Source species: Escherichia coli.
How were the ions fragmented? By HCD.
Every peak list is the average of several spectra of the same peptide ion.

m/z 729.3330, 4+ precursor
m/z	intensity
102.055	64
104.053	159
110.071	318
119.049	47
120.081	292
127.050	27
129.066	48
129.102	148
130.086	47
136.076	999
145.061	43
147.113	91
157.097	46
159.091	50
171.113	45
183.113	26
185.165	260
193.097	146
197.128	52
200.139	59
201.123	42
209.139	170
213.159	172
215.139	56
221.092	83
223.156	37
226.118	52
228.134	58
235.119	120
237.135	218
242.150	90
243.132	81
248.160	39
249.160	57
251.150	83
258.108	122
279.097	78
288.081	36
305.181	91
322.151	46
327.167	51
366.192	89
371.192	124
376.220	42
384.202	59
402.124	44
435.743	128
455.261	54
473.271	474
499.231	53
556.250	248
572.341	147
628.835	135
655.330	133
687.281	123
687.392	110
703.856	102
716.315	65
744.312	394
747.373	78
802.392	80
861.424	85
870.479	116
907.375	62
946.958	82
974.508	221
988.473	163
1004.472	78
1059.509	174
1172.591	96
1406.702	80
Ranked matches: {"HVFN[Deamidated]GMGYDGDNISPHLAWDDVPAGTK": "99%"}
Mods: deamidation on N4
Elemental formula: C129H184N34O42S
Calculated mass: 2913.3028 Da
Explained intensity: 74%
Bonds covered: 20 of 26
Protein: UPF0098 protein YbhB (ybhB, P12994)
Species: Escherichia coli
Residues whose order the peaks leave open: H1-V2, M6-G7, G10-I13
Explained peaks:
imm. M 104.053
imm. H 110.071
imm. F 120.081
AG internal 129.066
y1-H2O 129.102
y1-NH3 130.086
imm. Y 136.076
y1 147.113
imm. W 159.091
IS-H2O internal 183.113
GY-CO internal 193.097
VP internal 197.128
IS internal 201.123
a2 209.139
GY internal 221.092
HL-CO internal 223.156
PAG internal 226.118
y5-H2O^2 228.134
PH internal 235.119
b2 237.135
y2 248.160
HL internal 251.150
YD internal 279.097
DGD internal 288.081
y3 305.181
SPH internal 322.151
PAGT internal 327.167
b3-H2O 366.192
y4 376.220
b3 384.202
DGDN internal 402.124
y5-H2O 455.261
y5 473.271
b4 499.231
b5 556.250
y6 572.341
y12^2 655.330
y13^2 703.856
a7 716.315
b7 744.312
y14^2 747.373
y8 802.392
b8 907.375
y18^2 946.958
y9 988.473
y19^2 1004.472
y10 1059.509
y11 1172.591
y13 1406.702